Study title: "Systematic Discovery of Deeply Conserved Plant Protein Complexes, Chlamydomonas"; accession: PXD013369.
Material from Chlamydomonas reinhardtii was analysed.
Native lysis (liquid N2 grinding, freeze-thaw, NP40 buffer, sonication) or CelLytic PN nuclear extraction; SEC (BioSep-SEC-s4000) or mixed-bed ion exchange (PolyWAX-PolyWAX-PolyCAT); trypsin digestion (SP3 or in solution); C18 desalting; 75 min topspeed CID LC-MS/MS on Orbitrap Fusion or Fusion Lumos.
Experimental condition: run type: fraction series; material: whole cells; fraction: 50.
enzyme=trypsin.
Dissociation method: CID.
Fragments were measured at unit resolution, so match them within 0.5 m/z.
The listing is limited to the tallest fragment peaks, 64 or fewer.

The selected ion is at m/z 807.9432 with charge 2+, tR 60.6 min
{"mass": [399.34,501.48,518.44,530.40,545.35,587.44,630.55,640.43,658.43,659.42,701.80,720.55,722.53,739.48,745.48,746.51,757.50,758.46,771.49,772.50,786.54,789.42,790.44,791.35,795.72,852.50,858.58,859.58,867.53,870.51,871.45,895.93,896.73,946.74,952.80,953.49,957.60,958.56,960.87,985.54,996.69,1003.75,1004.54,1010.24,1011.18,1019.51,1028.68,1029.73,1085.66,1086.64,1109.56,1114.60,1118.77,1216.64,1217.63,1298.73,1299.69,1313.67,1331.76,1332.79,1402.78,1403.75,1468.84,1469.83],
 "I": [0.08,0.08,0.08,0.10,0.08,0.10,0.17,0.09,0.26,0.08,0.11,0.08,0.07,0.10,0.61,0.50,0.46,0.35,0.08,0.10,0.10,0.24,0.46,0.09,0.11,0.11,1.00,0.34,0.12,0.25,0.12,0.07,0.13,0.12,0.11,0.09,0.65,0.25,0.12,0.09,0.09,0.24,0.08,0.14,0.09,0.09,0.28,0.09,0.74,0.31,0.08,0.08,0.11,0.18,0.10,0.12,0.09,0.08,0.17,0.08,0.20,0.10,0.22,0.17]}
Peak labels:
y5 501.48
y6 630.55
y7 745.48
y8 858.58
y9 957.60
y10 1028.68
y11 1085.66
y12 1216.64
y13 1331.76
y14 1402.78
b4 399.34
b5 530.40
b6 587.44
b7 658.43
b8 757.50
b9 870.51
b10 985.54
b11 1114.60
b13 1298.73
b15 1468.84
y13-H2O 1313.67
b7-H2O 640.43
b8-H2O 739.48
b9-H2O 852.50
b7+i 659.42
y8+i 859.58
b9+i 871.45
y9+i 958.56
y10+i 1029.73
y11+i 1086.64
y12+i 1217.63
b13+i 1299.69
y13+i 1332.79
y14+i 1403.75
b15+i 1469.83
Candidates, best first: {"VLADMGAVLDELAGIK": 0.99}
Chemical formula: C71H123N17O23S; Calculated monoisotopic mass: 1613.8698 Da; Share of listed intensity explained: 66%; From protein: THO complex subunit 1 (CHLRE_16g695300v5, A0A2K3CS86); Protein positions: 332-347; Species: Chlamydomonas reinhardtii; Precursor neutral mass: 1613.872 Da